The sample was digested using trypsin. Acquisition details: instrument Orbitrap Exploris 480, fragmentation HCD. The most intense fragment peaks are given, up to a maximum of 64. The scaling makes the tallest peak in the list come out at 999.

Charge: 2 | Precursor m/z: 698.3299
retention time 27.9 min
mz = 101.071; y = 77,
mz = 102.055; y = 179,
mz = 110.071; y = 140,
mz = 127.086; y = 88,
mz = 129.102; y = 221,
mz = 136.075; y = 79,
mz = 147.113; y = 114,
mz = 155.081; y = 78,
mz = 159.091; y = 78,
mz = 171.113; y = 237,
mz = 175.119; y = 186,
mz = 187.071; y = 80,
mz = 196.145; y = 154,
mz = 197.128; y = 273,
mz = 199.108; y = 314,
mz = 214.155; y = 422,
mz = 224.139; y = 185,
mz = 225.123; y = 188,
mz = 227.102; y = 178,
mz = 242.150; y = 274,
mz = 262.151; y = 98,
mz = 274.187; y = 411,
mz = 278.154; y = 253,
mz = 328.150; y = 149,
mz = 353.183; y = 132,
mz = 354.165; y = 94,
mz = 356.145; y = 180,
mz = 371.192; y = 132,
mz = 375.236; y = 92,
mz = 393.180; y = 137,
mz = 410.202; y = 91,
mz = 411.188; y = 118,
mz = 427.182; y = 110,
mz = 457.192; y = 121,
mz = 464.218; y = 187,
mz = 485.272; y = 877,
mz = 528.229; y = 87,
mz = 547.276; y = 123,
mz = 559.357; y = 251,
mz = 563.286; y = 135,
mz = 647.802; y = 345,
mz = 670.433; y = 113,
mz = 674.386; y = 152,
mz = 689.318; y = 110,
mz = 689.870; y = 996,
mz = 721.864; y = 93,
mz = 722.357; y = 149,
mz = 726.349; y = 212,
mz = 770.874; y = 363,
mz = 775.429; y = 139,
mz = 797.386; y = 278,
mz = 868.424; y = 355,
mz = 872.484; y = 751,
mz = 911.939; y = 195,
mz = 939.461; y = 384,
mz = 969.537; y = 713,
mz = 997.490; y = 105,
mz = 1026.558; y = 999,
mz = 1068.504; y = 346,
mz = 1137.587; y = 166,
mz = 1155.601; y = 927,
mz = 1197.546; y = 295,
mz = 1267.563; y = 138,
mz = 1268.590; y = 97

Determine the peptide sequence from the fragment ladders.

From precursor m/z 698.3299 and charge 2+, the neutral mass comes to 1394.645 Da.

y ions, from the C-terminus, starting at water plus a proton (19.018):
y1 147.113: +128.095 = K
y2 278.154: +131.041 = M
y3 393.180: +115.026 = D
y4 464.218: +71.038 = A
y5 563.286: +99.068 = V
y6 726.349: +163.063 = Y
y7 797.386: +71.037 = A
y8 868.424: +71.038 = A
y9 939.461: +71.037 = A
y10 1068.504: +129.043 = E
y11 1197.546: +129.042 = E
Remaining mass between the last y ion and MH+: 198.11 = a gap, perhaps P + T

b ions: N-terminus first, starting mass one proton (1.007):
b2 199.108: +198.101 = a gap, perhaps P + T
b3 328.150: +129.042 = E
b4 457.192: +129.042 = E
b5 528.229: +71.037 = A

So far the sequence reads <gap 198.101>EEAAAYVADMK, with masses in place of the unread parts.

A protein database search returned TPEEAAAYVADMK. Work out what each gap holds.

Gap 198.101 -> TP (198.100)
Calculated mass 1394.639 Da; observed 1394.645 Da.

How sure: 0.99
Annotated peaks:
y1 147.113
y2 278.154
y3 393.180
y4 464.218
y5 563.286
y6 726.349
y7 797.386
y8 868.424
y9 939.461
y10 1068.504
y11 1197.546
y12²⁺ 647.802
b2 199.108
b3 328.150
b4 457.192
b5 528.229
y1-H2O 129.102
a2 171.113
precursor-H2O²⁺ 689.318
int(PEE) 356.145
int(PEEA) 427.182
E immonium 102.055
Y immonium 136.075
Likely co-fragmented peptide: QLEGPPTDALLSR [z=2] - y1 175.119, b2 242.150, y2 262.151, b3 371.192, y3 375.236, y5 559.357, y6 674.386, y7 775.429, y8 872.484, y9 969.537, y10 1026.558, y11 1155.601